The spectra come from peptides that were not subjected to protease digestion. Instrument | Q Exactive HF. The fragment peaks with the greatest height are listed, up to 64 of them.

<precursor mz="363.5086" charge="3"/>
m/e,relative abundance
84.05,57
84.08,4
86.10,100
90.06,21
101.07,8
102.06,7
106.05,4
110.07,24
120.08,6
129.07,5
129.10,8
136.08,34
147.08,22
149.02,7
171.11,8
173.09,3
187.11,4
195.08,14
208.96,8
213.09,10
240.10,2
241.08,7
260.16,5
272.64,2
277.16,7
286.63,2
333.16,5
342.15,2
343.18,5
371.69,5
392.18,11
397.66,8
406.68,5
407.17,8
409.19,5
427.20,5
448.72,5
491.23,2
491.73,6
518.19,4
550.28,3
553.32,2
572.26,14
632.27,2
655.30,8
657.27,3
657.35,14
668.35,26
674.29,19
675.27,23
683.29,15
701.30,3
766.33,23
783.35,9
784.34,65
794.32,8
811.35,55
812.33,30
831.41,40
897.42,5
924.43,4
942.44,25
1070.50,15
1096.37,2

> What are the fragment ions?
86.10 [Imm-L/I], 84.05 [Imm-E-H2O], 811.35 [b6-H2O], 831.41 [y7], 136.08 [Imm-Y], 812.33 [b6-NH3], 668.35 [y6], 942.44 [b7], 110.07 [Imm-H], 675.27 [b5-NH3], 147.08 [y2], 90.06 [y1], 674.29 [b5-H2O], 572.26 [internal YDRH], 171.11 [internal LG], 101.07 [a1], 241.08 [b2-NH3], 102.06 [Imm-E], 277.16 [y5^2], 491.73 [b8-NH3^2], 129.07 [y2-H2O], 260.16 [y3], 409.19 [internal DRH], 518.19 [b4-H2O], 924.43 [b7-H2O], 491.23 [b8-H2O^2], 240.10 [b2-H2O], 553.32 [y5]

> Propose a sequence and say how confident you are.
QEYDRHLGA
Confidence in the match: very strong

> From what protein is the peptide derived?
Pre-mRNA-processing factor 17 (CDC40, O60508), residues 412 to 420.

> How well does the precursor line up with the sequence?
The error is -0.6 ppm, given a calculated m/z of 363.5088.

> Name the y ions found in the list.
y1, y2, y3, y5, y6 and y7.

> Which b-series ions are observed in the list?
b7.